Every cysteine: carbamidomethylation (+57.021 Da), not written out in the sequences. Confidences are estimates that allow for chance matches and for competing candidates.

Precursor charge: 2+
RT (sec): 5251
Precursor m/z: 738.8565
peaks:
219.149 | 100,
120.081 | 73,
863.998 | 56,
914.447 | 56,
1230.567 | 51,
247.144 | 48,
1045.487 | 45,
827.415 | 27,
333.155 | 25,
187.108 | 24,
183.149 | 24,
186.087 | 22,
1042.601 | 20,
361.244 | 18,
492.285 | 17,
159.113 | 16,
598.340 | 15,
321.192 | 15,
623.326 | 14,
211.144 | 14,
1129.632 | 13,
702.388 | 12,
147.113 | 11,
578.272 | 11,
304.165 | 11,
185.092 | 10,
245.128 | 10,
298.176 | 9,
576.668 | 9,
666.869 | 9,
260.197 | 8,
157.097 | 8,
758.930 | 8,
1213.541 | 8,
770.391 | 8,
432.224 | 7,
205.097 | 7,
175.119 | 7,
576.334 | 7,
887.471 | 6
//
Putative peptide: VFGQMSGFMMTLK
Confidence in the match: very high
Modifications: none | Calculated monoisotopic mass: 1475.6975 Da | Error: +0.6 ppm | Share of listed intensity explained: 66% | Bonds covered: 11 of 12 | From protein: Argininosuccinate lyase (A0A0F7SMB7) | Position in protein: 305-317 | Protein's organism: Phaffia rhodozyma | Precursor neutral mass: 1475.698 Da
Matched peaks: y1 at 147.113, y2 at 260.197, y3 at 361.244, y4 at 492.285, y5 at 623.326, y6 at 770.391, y7 at 827.415, y8 at 914.447, y9 at 1045.487, y11 at 1230.567, b2 at 247.144, b3 at 304.165, b4 at 432.224, y10-H2O++ at 578.272, y11-NH3 at 1213.541, a2 at 219.149, int GQ at 186.087, int FG at 205.097, int FGQ at 333.155, F immonium at 120.081

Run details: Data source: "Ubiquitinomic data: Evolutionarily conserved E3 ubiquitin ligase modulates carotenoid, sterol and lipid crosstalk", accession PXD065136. Derived from Phaffia rhodozyma. Sample details: strain: CBS 6938; genotype: wild type; material: cells; time: 12 h culture; extract: K-ε-GG ubiquitin remnant peptide enrichment. The protease here was trypsin. Tandem mass spectra were obtained on Q Exactive HF-X by means of HCD fragmentation.